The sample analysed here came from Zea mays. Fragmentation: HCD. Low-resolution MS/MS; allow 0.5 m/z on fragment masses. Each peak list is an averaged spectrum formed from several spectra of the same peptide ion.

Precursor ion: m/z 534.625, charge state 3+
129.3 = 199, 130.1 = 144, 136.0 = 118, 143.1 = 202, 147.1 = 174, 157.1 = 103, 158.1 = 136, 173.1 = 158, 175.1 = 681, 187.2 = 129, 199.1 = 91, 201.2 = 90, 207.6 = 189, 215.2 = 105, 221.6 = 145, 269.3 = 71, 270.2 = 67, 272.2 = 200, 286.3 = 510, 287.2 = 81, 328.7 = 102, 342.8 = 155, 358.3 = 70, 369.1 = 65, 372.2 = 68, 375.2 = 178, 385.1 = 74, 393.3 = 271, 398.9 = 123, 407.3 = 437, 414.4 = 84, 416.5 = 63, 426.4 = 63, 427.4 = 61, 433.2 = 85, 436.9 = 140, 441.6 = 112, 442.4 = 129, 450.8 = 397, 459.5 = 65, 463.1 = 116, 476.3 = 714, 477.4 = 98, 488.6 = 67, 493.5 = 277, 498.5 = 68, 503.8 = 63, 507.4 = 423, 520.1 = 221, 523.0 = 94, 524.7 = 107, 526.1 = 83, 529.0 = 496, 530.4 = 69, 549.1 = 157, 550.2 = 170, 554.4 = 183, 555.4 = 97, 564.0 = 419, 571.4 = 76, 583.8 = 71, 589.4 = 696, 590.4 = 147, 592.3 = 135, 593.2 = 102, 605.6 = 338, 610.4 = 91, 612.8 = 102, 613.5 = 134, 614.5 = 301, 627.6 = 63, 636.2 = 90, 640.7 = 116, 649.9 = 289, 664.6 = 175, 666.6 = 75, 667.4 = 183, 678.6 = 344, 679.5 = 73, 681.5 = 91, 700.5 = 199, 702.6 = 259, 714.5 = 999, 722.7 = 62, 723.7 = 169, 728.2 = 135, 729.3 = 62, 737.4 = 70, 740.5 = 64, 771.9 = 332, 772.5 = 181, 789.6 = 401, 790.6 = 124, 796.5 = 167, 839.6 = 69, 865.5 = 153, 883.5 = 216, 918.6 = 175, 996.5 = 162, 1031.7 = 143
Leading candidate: RREELESLLTAER (confidence 0.99)
Modifications: none; Elemental formula: C66H116N22O24; Theoretical neutral mass: 1600.8533 Da; Cleavages seen: 10 of 12; Stretches of unproven order: R2-E3, E4-L5
Ion assignments:
* 714.5 = b12++
* 476.3 = y4
* 589.4 = y5
* 175.1 = y1
* 286.3 = b4++ or y2-H2O
* 529.0 = precursor-H2O+++
* 407.3 = b6++
* 507.4 = b8++
* 564.0 = b9++
* 789.6 = y7
* 450.8 = b7++
* 605.6 = b10-H2O++
* 614.5 = b10++
* 649.9 = b11++
* 702.6 = y6
* 554.4 = b4-NH3
* 667.4 = b5-NH3
* 772.5 = y7-NH3
* 375.2 = y3
* 918.6 = y8
* 723.7 = y12++
* 342.8 = b5++ or y6-H2O++
* 590.4 = y5 isotope
* 158.1 = y1-NH3
* 442.4 = b3
* 790.6 = y7 isotope
* 477.4 = y4 isotope
* 414.4 = a3
* 358.3 = y3-NH3
* 498.5 = b8-H2O++